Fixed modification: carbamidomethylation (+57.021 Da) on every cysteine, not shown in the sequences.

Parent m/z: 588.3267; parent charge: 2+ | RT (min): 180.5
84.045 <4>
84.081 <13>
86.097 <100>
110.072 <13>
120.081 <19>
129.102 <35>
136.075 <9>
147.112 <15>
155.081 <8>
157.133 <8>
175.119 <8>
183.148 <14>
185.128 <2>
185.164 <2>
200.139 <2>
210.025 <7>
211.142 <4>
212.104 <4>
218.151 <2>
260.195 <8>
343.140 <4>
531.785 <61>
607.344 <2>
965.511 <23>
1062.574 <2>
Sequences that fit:
1. LPGGMIAFELK [0.70]
2. LPGGMLAFELK [0.25]
The sequence fits with Ile and with Leu.
Precursor neutral mass: 1174.639 Da
Peak assignments, taking the likeliest candidate: 84.045 immonium E-H2O, 84.081 immonium K-NH3, 86.097 immonium L/I, 120.081 immonium F, 129.102 y1-H2O, 147.112 y1, 155.081 int. PG, 157.133 int. IA-CO, 183.148 a2, 185.128 int. IA, 211.142 b2, 212.104 int. PGG, 260.195 y2, 343.140 int. PGGM, 531.785 y10^2, 607.344 y5, 965.511 y9

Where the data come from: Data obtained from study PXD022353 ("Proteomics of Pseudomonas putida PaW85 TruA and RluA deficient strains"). Sample from Pseudomonas putida KT2440. Sample details: strain: PaW85 (KT2440 isogenic); material: whole cells; genotype: wild type; medium: M9 glucose + casamino acids; time: mid-log phase. Protease: trypsin. The instrument used was LTQ Orbitrap XL.